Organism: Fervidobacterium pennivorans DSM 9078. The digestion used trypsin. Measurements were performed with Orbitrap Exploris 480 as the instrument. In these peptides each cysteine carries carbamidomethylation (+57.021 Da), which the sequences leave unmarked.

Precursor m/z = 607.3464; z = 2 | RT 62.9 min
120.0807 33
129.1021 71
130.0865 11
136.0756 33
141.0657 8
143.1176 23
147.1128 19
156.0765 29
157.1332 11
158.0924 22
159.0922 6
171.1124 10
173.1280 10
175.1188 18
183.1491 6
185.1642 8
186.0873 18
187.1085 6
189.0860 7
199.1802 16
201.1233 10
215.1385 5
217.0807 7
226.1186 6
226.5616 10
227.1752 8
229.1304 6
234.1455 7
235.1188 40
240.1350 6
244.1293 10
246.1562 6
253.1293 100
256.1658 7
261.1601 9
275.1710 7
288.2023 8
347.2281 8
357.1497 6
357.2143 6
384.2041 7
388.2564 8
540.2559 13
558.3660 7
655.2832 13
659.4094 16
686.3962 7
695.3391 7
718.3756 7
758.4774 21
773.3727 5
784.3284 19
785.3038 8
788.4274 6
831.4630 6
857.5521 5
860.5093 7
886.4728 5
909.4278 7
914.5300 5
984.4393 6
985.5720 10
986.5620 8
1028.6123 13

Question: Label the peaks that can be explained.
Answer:
y1: 147.11
y3: 275.17
y4: 388.26
y6: 558.37
y7: 659.41
y8: 758.48
y9: 857.55
y11: 1028.61
b2: 186.09
b4: 357.15
y1-H2O: 129.10
y1-NH3: 130.09
y2-NH3: 201.12
a2: 158.09

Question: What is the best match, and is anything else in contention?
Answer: NAGNVVTGILGAK
Estimated confidence: firm
Not ruled out: none close

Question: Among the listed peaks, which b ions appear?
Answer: b2 and b4.